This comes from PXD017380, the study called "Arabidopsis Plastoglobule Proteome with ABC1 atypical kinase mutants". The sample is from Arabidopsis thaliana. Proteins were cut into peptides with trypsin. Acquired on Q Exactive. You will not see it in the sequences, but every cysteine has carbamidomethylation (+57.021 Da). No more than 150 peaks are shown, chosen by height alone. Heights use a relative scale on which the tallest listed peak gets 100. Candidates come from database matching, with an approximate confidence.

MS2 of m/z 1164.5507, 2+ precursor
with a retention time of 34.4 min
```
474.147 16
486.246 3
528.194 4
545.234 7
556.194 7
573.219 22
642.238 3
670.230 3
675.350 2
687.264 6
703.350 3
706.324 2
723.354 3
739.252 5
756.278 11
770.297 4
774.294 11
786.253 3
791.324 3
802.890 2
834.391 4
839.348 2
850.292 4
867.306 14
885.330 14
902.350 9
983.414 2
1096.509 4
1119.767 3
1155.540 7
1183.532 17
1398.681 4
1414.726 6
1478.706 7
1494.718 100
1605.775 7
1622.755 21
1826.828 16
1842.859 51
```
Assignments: y13 at 1494.718, y16 at 1842.859, y14 at 1622.755, y10 at 1183.532, y14-NH3 at 1605.775, parent-H2O²⁺ at 1155.540, b8 at 834.391, y9 at 1096.509, b5 at 486.246, b7 at 706.324, y14-H2O²⁺ at 802.890
Candidates:
1. MPSAVGYQPTLSTEM[Dioxidation]GTLQER	35%